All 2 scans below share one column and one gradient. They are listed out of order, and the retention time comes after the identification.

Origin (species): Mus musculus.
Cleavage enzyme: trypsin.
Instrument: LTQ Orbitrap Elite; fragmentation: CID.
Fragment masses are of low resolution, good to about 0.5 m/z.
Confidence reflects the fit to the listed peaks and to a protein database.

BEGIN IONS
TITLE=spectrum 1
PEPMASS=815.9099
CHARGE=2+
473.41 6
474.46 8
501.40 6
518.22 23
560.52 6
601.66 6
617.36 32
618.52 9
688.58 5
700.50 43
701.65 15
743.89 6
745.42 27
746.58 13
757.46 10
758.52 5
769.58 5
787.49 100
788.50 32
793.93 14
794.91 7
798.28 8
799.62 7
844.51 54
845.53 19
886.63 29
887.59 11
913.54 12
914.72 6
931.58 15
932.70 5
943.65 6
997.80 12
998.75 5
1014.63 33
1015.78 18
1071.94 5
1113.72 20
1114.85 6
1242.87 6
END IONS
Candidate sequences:
1. (cam)-SPFEVQVSPEAGAQK (0.90)
Annotation:
y5	474.46
b4	518.22
b5	617.36
b5 isotope	618.52
y7	700.50
y7 isotope	701.65
y14 2+	743.89
b6	745.42
b6 isotope	746.58
y8-H2O	769.58
y8	787.49
y8 isotope	788.50
b7	844.51
b7 isotope	845.53
y9	886.63
y9 isotope	887.59
b8-H2O	913.54
b8-H2O isotope	914.72
b8	931.58
b8 isotope	932.70
y10	1014.63
y10 isotope	1015.78
y11	1113.72
y11 isotope	1114.85
y12	1242.87
RT: 53.0 min

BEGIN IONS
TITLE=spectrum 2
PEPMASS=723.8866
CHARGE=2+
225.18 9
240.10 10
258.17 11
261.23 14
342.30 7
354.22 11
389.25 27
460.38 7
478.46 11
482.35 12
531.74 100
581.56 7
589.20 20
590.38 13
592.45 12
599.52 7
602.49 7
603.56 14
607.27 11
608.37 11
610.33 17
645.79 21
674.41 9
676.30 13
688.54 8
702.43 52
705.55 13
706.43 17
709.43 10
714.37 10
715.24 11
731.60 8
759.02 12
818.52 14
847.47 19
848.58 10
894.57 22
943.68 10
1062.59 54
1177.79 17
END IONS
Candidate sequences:
1. (carb)-ILDPAYQVDKGGK (0.90)
Annotation:
y3	261.23
y4	389.25
b4	482.35
y10 2+	531.74
y6	603.56
prec-H2O 2+	715.24
y7	731.60
y8	894.57
b8	943.68
y10	1062.59
y11	1177.79
RT: 63.0 min